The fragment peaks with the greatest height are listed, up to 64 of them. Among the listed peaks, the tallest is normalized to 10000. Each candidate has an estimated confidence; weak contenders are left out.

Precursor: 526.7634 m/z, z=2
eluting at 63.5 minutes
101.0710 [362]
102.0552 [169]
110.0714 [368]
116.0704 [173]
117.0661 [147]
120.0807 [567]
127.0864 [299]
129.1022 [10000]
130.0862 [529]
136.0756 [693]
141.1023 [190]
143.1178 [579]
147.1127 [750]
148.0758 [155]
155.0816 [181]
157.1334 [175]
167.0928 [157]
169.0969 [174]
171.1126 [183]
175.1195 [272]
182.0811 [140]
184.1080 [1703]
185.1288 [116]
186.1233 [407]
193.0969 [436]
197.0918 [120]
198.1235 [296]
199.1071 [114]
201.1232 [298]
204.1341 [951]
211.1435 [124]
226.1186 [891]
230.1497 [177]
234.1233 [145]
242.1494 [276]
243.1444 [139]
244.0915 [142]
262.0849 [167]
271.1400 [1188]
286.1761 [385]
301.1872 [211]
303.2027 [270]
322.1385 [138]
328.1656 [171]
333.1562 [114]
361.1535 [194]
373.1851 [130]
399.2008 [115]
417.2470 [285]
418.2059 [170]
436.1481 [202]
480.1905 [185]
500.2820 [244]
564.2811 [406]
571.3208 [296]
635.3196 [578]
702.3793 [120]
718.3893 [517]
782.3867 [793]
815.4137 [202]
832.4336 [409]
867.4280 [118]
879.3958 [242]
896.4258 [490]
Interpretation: (+57.02)-VNFAM(+15.99)NVGK
Estimated probability: 0.90
Competing matches: nothing close
Modifications: carbamidomethylation on the N-terminus and oxidation on M5
Precursor mass error: +0.2 ppm
Intensity explained: 66%
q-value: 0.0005
Source protein: Pyruvate kinase PKM (PKM, P14618)
Measured neutral mass: 1051.512 Da
Fragment ions:
101.0710 [362] = none
102.0552 [169] = none
110.0714 [368] = none
116.0704 [173] = none
117.0661 [147] = none
120.0807 [567] = immonium F
127.0864 [299] = none
129.1022 [10000] = a(1)
130.0862 [529] = y(1)-17
136.0756 [693] = none
141.1023 [190] = none
143.1178 [579] = none
147.1127 [750] = y(1)
148.0758 [155] = none
155.0816 [181] = none
157.1334 [175] = none
167.0928 [157] = none
169.0969 [174] = none
171.1126 [183] = none
175.1195 [272] = none
182.0811 [140] = none
184.1080 [1703] = none
185.1288 [116] = none
186.1233 [407] = y(2)-18
193.0969 [436] = none
197.0918 [120] = none
198.1235 [296] = none
199.1071 [114] = none
201.1232 [298] = none
204.1341 [951] = y(2)
211.1435 [124] = none
226.1186 [891] = none
230.1497 [177] = none
234.1233 [145] = none
242.1494 [276] = none
243.1444 [139] = a(2)
244.0915 [142] = none
262.0849 [167] = int(M(+15.99)N)
271.1400 [1188] = b(2)
286.1761 [385] = y(3)-17
301.1872 [211] = none
303.2027 [270] = y(3)
322.1385 [138] = none
328.1656 [171] = none
333.1562 [114] = int(NFA)
361.1535 [194] = int(M(+15.99)NV)
373.1851 [130] = none
399.2008 [115] = none
417.2470 [285] = y(4)
418.2059 [170] = b(3)
436.1481 [202] = none
480.1905 [185] = int(NFAM(+15.99))
500.2820 [244] = y(5)-64
564.2811 [406] = y(5)
571.3208 [296] = y(6)-64
635.3196 [578] = y(6)
702.3793 [120] = none
718.3893 [517] = y(7)-64
782.3867 [793] = y(7)
815.4137 [202] = none
832.4336 [409] = y(8)-64
867.4280 [118] = none
879.3958 [242] = y(8)-17
896.4258 [490] = y(8)

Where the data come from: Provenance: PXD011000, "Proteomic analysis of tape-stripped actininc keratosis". This sample is of Homo sapiens origin. Recorded for this sample: material: skin stratum corneum (tape strip); clinical group: actinic keratosis lesion. Digestion of the proteins employed trypsin. How were the spectra acquired? On Q Exactive, using HCD.